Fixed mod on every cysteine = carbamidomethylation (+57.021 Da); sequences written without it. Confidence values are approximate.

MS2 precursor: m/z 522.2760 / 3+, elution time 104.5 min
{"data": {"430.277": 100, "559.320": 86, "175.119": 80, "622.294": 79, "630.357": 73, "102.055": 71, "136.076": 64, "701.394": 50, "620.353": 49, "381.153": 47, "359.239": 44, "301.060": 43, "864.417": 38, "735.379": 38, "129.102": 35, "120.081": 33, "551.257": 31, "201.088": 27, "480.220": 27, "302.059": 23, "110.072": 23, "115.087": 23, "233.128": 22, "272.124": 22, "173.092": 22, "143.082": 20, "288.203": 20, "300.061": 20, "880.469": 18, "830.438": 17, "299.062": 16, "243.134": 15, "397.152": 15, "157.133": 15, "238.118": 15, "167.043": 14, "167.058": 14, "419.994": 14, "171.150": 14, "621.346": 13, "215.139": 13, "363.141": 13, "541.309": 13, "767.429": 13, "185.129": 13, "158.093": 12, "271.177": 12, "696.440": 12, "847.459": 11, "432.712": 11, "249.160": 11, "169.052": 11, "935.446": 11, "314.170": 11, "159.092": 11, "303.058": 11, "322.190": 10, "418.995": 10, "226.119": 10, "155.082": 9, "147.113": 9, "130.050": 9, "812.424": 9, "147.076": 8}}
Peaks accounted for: y4 at 430.277, y5 at 559.320, y1 at 175.119, b6 at 622.294, y6 at 630.357, immonium E at 102.055, y7 at 701.394, b3 at 381.153, y3 at 359.239, b8 at 864.417, b7 at 735.379, b5 at 551.257, internal-EA at 201.088, b4 at 480.220, immonium H at 110.072, internal-AA-28 at 115.087, internal-EAA at 272.124, internal-EA-28 at 173.092, internal-AA at 143.082, y2 at 288.203, y8 at 830.438, internal-LE at 243.134, internal-AL-28 at 157.133, internal-LE-28 at 215.139, b3-18 at 363.141, y5-18 at 541.309, internal-AL at 185.129, y1-17 at 158.093, y2-17 at 271.177, b8^2+ at 432.712, internal-ALE at 314.170, y8-18 at 812.424
Peptide: NEHVAALEAAEAALR (high, 99%)
Molecular formula: C66H109N21O23
Calculated monoisotopic mass: 1563.8005 Da
Precursor mass error: +3.6 ppm
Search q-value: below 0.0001
Neutral mass: 1563.806 Da

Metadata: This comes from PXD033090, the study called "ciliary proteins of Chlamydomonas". The sample is from Chlamydomonas reinhardtii. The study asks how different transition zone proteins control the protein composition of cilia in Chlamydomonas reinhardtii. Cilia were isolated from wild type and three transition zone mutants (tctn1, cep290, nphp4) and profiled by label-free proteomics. Sample details: strain: 21gr (CC-1690, mt+); genotype: wild type; material: cilia. Proteolysis: trypsin. Acquisition details: instrument Q Exactive HF, fragmentation HCD.